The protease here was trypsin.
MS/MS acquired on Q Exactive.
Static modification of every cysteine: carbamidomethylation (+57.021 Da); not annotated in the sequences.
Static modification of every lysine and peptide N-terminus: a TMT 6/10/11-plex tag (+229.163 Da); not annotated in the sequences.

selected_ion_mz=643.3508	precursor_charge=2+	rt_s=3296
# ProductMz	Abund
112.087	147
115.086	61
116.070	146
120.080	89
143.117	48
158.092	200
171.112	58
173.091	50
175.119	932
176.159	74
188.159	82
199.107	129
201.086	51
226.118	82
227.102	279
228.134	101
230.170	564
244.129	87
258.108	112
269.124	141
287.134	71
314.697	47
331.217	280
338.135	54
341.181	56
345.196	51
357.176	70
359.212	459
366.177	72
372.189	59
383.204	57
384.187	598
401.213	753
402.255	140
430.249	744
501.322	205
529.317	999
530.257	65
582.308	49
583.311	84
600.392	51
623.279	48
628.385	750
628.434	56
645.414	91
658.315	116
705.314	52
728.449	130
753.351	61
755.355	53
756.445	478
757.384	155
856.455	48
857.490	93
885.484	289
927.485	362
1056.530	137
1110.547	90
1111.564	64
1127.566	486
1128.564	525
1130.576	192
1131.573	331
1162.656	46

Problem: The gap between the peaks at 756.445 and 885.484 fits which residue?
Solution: Spacing 129.039 -> glutamate (E), residue mass 129.043.

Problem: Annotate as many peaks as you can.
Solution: 112.09: imm(R-NH3) | 143.12: internal AV-CO | 158.09: y1-NH3 | 171.11: internal AV | 175.12: y1 | 199.11: internal EP-CO | 227.10: internal EP | 228.13: internal VQ | 230.17: whole tag | 258.11: internal QE | 287.13: y2-NH3 | 331.22: a1 | 357.18: internal VQE | 359.21: b1 | 383.20: y3-H2O | 384.19: y3-NH3 | 401.21: y3 | 402.26: a2 | 430.25: b2 | 501.32: a3 | 529.32: b3 | 530.26: y4 | 600.39: a4 | 628.39: b4 | 658.32: y5 | 728.45: a5 | 756.45: b5 | 757.38: y6 | 856.46: y7 | 857.49: a6 | 885.48: b6 | 927.49: y8

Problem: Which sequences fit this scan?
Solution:
* EAVVQEPER - 0.99

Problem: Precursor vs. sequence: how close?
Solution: Referenced to the computed m/z of 643.3511, the error is -0.5 ppm.

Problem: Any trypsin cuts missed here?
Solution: No.

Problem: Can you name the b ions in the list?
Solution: b1, b2, b3, b4, b5 and b6.